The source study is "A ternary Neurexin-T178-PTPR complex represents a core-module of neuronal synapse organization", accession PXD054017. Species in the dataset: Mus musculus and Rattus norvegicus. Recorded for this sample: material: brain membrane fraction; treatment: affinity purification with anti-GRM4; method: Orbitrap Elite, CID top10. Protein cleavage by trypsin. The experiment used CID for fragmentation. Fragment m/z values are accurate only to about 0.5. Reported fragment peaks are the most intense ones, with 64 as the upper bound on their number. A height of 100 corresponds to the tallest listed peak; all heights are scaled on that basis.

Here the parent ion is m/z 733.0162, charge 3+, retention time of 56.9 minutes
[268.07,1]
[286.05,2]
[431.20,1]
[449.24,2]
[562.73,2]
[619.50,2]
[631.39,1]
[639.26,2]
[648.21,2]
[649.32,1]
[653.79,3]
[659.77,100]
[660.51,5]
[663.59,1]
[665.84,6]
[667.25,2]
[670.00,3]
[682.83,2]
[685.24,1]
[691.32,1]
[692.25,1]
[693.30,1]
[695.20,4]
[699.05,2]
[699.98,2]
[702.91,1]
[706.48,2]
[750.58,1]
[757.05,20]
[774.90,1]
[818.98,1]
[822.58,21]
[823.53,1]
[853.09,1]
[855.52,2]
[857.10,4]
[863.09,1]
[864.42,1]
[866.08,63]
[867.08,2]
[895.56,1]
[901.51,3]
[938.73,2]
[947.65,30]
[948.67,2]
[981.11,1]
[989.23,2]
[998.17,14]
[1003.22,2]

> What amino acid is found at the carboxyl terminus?
R = arginine.

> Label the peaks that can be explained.
659.77 [y17-H2O+++], 665.84 [y17+++], 670.00 [y11++], 695.20 [y5+], 757.05 [y13++], 822.58 [y14++], 866.08 [y15++ or b16++], 947.65 [y16++ or b17++], 998.17 [y17++]

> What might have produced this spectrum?
DSTYSMSSTLSLTKVEYER
Est. probability: 99%